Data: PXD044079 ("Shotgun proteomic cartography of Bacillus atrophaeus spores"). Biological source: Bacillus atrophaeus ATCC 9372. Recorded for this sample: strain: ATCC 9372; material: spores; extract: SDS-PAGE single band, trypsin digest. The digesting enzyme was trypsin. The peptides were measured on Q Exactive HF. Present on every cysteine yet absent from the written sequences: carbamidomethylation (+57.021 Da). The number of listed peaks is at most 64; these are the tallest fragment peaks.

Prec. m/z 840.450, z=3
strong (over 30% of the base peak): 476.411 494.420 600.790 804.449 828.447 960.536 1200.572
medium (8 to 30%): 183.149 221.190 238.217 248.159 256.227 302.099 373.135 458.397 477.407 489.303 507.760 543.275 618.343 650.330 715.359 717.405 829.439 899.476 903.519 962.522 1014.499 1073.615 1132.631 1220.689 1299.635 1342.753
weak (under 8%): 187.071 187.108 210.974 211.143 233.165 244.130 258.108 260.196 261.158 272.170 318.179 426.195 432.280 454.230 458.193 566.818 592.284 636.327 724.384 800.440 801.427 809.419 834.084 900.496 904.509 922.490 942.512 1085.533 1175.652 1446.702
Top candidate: DGSLKDVIADADVFIGVSVEGALTK (confident)
PTMs: none
Intensity explained: 63%
Bonds covered: 16 of 24
From protein: NADP-dependent malic enzyme (Conversion of malate into pyruvate) (BATR1942_12395, A0ABN3ZC88)
Location: 245-269
Protein's organism: Bacillus atrophaeus
Observed mass: 2518.328 Da
Stretches of unproven order: D1-V7, A22-L23, T24-K25
Identified fragments: 960.536 (y10) | 1200.572 (b12) | 804.449 (y8) | 600.790 (b12 2+) | 828.447 (b8) | 1073.615 (y11) | 715.359 (b7) | 903.519 (y9) | 618.343 (y6) | 1220.689 (y12) | 373.135 (internal ADAD) | 717.405 (y7) | 899.476 (b9) | 489.303 (y5) | 1299.635 (b13) | 507.760 (b10 2+) | 302.099 (internal DAD) | 1014.499 (b10) | 248.159 (y2) | 650.330 (b13 2+) | 543.275 (b11 2+) | 942.512 (y10-H2O) | 1446.702 (b14) | 187.071 (internal AD) | 233.165 (internal FI-CO) | 432.280 (y4) | 261.158 (internal FI) | 1085.533 (b11) | 258.108 (internal ADA) | 187.108 (internal VS) | 318.179 (internal FIG) | 244.130 (internal KD) | 592.284 (b12-NH3 2+)